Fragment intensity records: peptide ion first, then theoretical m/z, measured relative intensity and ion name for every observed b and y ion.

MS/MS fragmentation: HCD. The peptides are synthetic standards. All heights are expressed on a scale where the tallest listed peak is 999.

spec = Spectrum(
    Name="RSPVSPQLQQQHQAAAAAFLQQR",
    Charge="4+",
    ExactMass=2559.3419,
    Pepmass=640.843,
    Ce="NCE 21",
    moz=np.array([175.119, 264.150, 272.664, 303.178, 346.198, 376.706, 381.716, 417.235, 431.236, 433.248, 440.262, 452.754, 488.272, 497.277, 505.599, 527.294, 529.278, 544.320, 552.957, 561.307, 576.636, 600.315, 603.655, 623.994, 625.336, 656.349, 673.017, 678.692, 691.389, 693.865, 710.712, 720.379, 752.405, 753.398, 757.895, 762.426, 784.408, 793.413, 796.084, 828.932, 833.463, 848.437, 864.450, 899.969, 904.500, 904.979, 935.488, 975.537, 1009.022, 1065.564]),
    relInt=np.array([90, 20, 150, 240, 470, 100, 260, 160, 849, 140, 60, 90, 20, 70, 80, 290, 450, 889, 739, 60, 909, 839, 10, 519, 40, 20, 150, 160, 999, 10, 60, 30, 100, 40, 60, 470, 50, 230, 10, 480, 180, 90, 659, 539, 110, 80, 649, 20, 250, 20]),
    assignment=["y_1", "b_5^2", "y_4^2", "y_2", "y_5^2", "b_7^2", "y_6^2", "y_7^2", "y_3", "b_8^2", "b_4", "y_8^2", "y_9^2", "b_9^2", "b_13^3", "b_5", "b_14^3", "y_4", "b_15^3", "b_10^2", "b_16^3", "b_17^3", "y_16^3", "b_18^3", "b_11^2", "y_12^2", "b_19^3", "y_18^3", "y_5", "b_12^2", "b_20^3", "y_13^2", "b_7", "b_21^3", "b_13^2", "y_6", "y_14^2", "b_14^2", "b_22^3", "b_15^2", "y_7", "y_15^2", "b_16^2", "b_17^2", "y_8", "y_16^2", "b_18^2", "y_9", "b_19^2", "b_20^2"]
)

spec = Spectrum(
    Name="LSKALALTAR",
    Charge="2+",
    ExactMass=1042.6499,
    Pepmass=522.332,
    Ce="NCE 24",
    moz=np.array([175.119, 201.123, 246.156, 329.218, 347.204, 400.255, 422.274, 460.288, 465.790, 513.340, 531.325, 584.377, 644.409, 697.461, 715.446, 843.541, 930.573]),
    relInt=np.array([40, 90, 30, 180, 130, 340, 999, 220, 619, 649, 629, 110, 629, 60, 969, 130, 50]),
    assignment=["y_1", "b_2", "y_2", "b_3", "y_3", "b_4", "y_8^2", "y_4", "y_9^2", "b_5", "y_5", "b_6", "y_6", "b_7", "y_7", "y_8", "y_9"]
)

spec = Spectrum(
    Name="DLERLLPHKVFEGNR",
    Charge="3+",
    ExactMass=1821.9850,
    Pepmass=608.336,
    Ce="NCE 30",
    moz=np.array([346.183, 425.233, 475.226, 487.775, 542.288, 551.822, 601.356, 622.294, 627.346, 674.890, 721.363, 740.430, 849.458, 974.542]),
    relInt=np.array([111, 278, 55, 222, 111, 999, 500, 555, 111, 55, 721, 389, 278, 222]),
    assignment=["y_3", "y_7^2", "y_4", "b_8^2", "y_9^2", "b_9^2", "b_10^2", "y_5", "b_5", "b_11^2", "y_6", "b_6", "y_7", "b_8"]
)

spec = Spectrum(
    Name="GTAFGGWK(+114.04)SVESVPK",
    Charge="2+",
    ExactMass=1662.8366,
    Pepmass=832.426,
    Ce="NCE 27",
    moz=np.array([147.113, 159.076, 230.114, 244.166, 343.234, 377.182, 430.266, 491.225, 559.309, 587.317, 615.828, 644.338, 658.377, 677.304, 717.872, 745.409, 753.391, 803.915, 919.442, 987.547, 1006.474, 1105.542, 1173.626, 1230.648, 1234.585, 1287.669, 1321.617, 1420.686, 1434.738]),
    relInt=np.array([70, 20, 60, 999, 50, 40, 130, 20, 90, 60, 70, 140, 60, 60, 330, 310, 180, 80, 150, 300, 30, 60, 140, 160, 70, 440, 30, 250, 60]),
    assignment=["y_1", "b_2", "b_3", "y_2", "y_3", "b_4", "y_4", "b_6", "y_5", "y_9^2", "y_10^2", "y_11^2", "y_6", "b_7", "y_12^2", "y_7", "y_13^2", "y_14^2", "b_8", "y_8", "b_9", "b_10", "y_9", "y_10", "b_11", "y_11", "b_12", "b_13", "y_12"]
)

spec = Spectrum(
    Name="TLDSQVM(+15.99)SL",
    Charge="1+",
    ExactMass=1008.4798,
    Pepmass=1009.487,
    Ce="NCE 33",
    moz=np.array([215.139, 219.134, 330.166, 366.169, 417.198, 465.238, 545.257, 644.325]),
    relInt=np.array([809, 100, 999, 569, 400, 220, 659, 490]),
    assignment=["b_2", "y_2", "b_3", "y_3", "b_4", "y_4", "b_5", "b_6"]
)

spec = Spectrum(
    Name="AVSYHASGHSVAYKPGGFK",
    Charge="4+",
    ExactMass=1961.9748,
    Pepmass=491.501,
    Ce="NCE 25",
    moz=np.array([171.113, 253.142, 258.145, 408.224, 434.240, 455.712, 469.246, 483.774, 499.228, 505.277, 514.932, 527.290, 548.762, 569.286, 584.281, 598.297, 631.320, 633.372, 665.812, 667.846, 703.365, 771.894, 796.435, 867.472]),
    relInt=np.array([120, 60, 20, 10, 20, 30, 20, 20, 40, 90, 170, 50, 10, 50, 50, 999, 100, 10, 20, 40, 80, 30, 20, 40]),
    assignment=["b_2", "y_5^2", "b_3", "y_4", "y_8^2", "b_9^2", "y_14^3", "y_9^2", "b_10^2", "y_5", "y_15^3", "y_10^2", "b_11^2", "y_16^3", "b_12^2", "y_17^3", "y_18^3", "y_6", "b_13^2", "y_13^2", "y_14^2", "y_15^2", "y_7", "y_8"]
)

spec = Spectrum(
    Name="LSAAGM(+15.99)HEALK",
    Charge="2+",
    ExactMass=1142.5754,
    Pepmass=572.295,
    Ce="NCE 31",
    moz=np.array([147.113, 201.123, 260.197, 272.160, 331.234, 343.198, 372.689, 401.200, 407.182, 436.718, 442.700, 460.277, 472.237, 515.753, 547.254, 597.336, 744.371, 801.392, 813.356, 872.429, 884.393, 943.467, 997.477, 1030.499]),
    relInt=np.array([300, 350, 110, 160, 140, 70, 20, 160, 10, 490, 20, 100, 789, 999, 10, 200, 80, 559, 60, 440, 190, 430, 110, 290]),
    assignment=["y_1", "b_2", "y_2", "b_3", "y_3", "b_4", "y_6^2", "y_7^2", "b_8^2", "y_8^2", "b_9^2", "y_4", "y_9^2", "y_10^2", "b_6", "y_5", "y_6", "y_7", "b_8", "y_8", "b_9", "y_9", "b_10", "y_10"]
)

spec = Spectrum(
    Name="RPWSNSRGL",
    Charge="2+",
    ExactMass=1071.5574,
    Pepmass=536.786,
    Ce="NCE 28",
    moz=np.array([132.102, 189.123, 254.161, 440.240, 442.728, 458.735, 471.239, 527.273, 633.331, 641.315, 728.347, 819.411, 916.464]),
    relInt=np.array([60, 220, 100, 90, 689, 220, 110, 110, 100, 150, 120, 110, 999]),
    assignment=["y_1", "y_2", "b_2", "b_3", "b_7^2", "y_8^2", "b_8^2", "b_4", "y_6", "b_5", "b_6", "y_7", "y_8"]
)

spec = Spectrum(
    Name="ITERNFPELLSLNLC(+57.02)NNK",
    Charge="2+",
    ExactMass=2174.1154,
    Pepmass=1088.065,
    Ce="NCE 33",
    moz=np.array([147.113, 261.156, 375.199, 500.283, 535.229, 550.790, 614.326, 648.313, 650.848, 761.394, 762.356, 764.412, 820.954, 858.447, 875.440, 962.472, 980.999, 987.489, 1075.556, 1100.573, 1188.641, 1213.658, 1300.690, 1414.736, 1527.817, 1640.901]),
    relInt=np.array([150, 450, 569, 220, 769, 130, 260, 470, 120, 759, 519, 150, 120, 130, 130, 490, 170, 999, 140, 709, 170, 879, 549, 430, 739, 240]),
    assignment=["y_1", "y_2", "y_3", "b_4", "y_4", "b_9^2", "b_5", "y_5", "b_11^2", "b_6", "y_6", "b_13^2", "b_14^2", "b_7", "y_7", "y_8", "y_16^2", "b_8", "y_9", "b_9", "y_10", "b_10", "b_11", "y_12", "b_13", "b_14"]
)

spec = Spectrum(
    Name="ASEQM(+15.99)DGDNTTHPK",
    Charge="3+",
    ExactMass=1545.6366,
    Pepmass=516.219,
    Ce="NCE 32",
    moz=np.array([147.113, 159.076, 244.166, 292.164, 349.185, 381.224, 435.209, 482.272, 492.723, 566.240, 583.320, 630.270, 694.791, 697.363, 738.307, 812.390, 869.411, 984.438, 1131.474]),
    relInt=np.array([110, 330, 999, 50, 30, 200, 50, 280, 70, 50, 220, 50, 60, 310, 140, 60, 180, 200, 110]),
    assignment=["y_1", "b_2", "y_2", "y_5^2", "y_6^2", "y_3", "y_8^2", "y_4", "y_9^2", "y_10^2", "y_5", "y_11^2", "y_12^2", "y_6", "y_13^2", "y_7", "y_8", "y_9", "y_10"]
)

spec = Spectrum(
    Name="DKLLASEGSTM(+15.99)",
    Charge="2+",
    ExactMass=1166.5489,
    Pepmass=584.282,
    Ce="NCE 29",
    moz=np.array([166.053, 244.129, 267.101, 354.133, 357.213, 411.154, 470.297, 540.197, 541.334, 627.229, 628.366, 698.266, 757.409, 811.350, 814.430, 901.463, 924.434, 1002.510]),
    relInt=np.array([999, 180, 609, 100, 240, 170, 380, 120, 310, 270, 90, 240, 90, 50, 90, 80, 20, 100]),
    assignment=["y_1", "b_2", "y_2", "y_3", "b_3", "y_4", "b_4", "y_5", "b_5", "y_6", "b_6", "y_7", "b_7", "y_8", "b_8", "b_9", "y_9", "b_10"]
)

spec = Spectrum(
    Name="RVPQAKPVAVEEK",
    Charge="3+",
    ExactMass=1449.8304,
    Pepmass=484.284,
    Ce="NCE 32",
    moz=np.array([147.113, 241.148, 256.177, 276.155, 340.714, 386.216, 389.240, 405.198, 438.774, 450.263, 474.293, 481.288, 504.266, 523.827, 552.325, 575.304, 588.348, 598.338, 652.870, 674.372, 680.420, 771.425, 876.541, 899.520, 970.557]),
    relInt=np.array([140, 50, 160, 200, 10, 380, 100, 90, 40, 40, 80, 410, 90, 60, 779, 330, 90, 30, 40, 160, 470, 999, 10, 20, 20]),
    assignment=["y_1", "b_4^2", "b_2", "y_2", "b_6^2", "y_7^2", "b_7^2", "y_3", "b_8^2", "y_8^2", "b_9^2", "b_4", "y_4", "b_10^2", "b_5", "y_5", "b_11^2", "y_11^2", "b_12^2", "y_6", "b_6", "y_7", "b_8", "y_8", "y_9"]
)

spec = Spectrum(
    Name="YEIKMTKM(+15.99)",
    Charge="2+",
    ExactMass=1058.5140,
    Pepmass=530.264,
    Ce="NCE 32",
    moz=np.array([166.053, 293.113, 294.148, 327.669, 384.211, 395.196, 406.197, 447.741, 448.733, 526.236, 534.292, 654.331, 665.333, 767.415, 894.475, 896.458]),
    relInt=np.array([999, 689, 160, 70, 140, 140, 60, 40, 70, 280, 20, 410, 110, 430, 110, 100]),
    assignment=["y_1", "b_2", "y_2", "y_5^2", "y_6^2", "y_3", "b_3", "b_7^2", "y_7^2", "y_4", "b_4", "y_5", "b_5", "y_6", "b_7", "y_7"]
)

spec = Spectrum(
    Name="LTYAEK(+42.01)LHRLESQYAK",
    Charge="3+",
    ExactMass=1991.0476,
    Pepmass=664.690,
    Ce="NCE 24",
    moz=np.array([147.113, 215.139, 218.150, 378.202, 449.239, 497.769, 509.272, 566.299, 577.819, 596.304, 622.841, 634.362, 698.883, 707.894, 725.346, 772.415, 806.428, 807.934, 838.430, 887.960, 889.465, 923.478, 939.989, 998.531]),
    relInt=np.array([50, 230, 10, 30, 30, 70, 30, 120, 40, 30, 40, 10, 20, 100, 10, 220, 90, 430, 30, 50, 999, 80, 320, 30]),
    assignment=["y_1", "b_2", "y_2", "b_3", "b_4", "y_8^2", "y_4", "y_9^2", "b_9^2", "y_5", "y_10^2", "b_10^2", "b_11^2", "y_11^2", "y_6", "y_12^2", "b_13^2", "y_13^2", "y_7", "b_14^2", "y_14^2", "b_15^2", "y_15^2", "b_8"]
)